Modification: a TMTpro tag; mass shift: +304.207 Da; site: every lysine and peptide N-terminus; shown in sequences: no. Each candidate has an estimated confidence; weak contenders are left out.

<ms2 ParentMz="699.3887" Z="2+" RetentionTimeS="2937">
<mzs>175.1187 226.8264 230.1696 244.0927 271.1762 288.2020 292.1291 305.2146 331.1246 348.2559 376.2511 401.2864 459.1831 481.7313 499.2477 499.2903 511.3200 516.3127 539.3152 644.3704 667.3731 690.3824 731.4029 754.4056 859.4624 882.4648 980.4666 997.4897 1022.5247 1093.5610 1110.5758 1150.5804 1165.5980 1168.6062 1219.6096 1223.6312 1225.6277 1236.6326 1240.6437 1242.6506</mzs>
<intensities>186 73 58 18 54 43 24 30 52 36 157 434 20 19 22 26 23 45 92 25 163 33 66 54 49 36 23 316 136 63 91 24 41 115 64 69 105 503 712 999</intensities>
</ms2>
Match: AYQSQDIIR
Probability correct: 0.99
Alternatives: none in contention
Elemental formula: C55[13C]7H101N15[15N]2O19; Theoretical neutral mass: 1396.7635 Da; Error: -0.5 ppm; Cleavages seen: 8 of 8; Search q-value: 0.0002; Residues the ladder does not order: none
Explained peaks:
401.2864 y3
997.4897 b6
175.1187 y1
667.3731 b3
376.2511 b1
1022.5247 y8
539.3152 b2
1110.5758 b7
731.4029 y6
754.4056 b4
271.1762 y2-NH3
331.1246 int SQD
859.4624 y7
516.3127 y4
288.2020 y2
348.2559 a1
882.4648 b5
690.3824 p-H2O++
305.2146 intact tag
499.2903 y4-NH3
644.3704 y5
292.1291 int YQ
511.3200 a2
980.4666 b6-NH3
459.1831 int QSQD
244.0927 int QD

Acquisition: For digestion, trypsin was used. The data come from Orbitrap Fusion Lumos.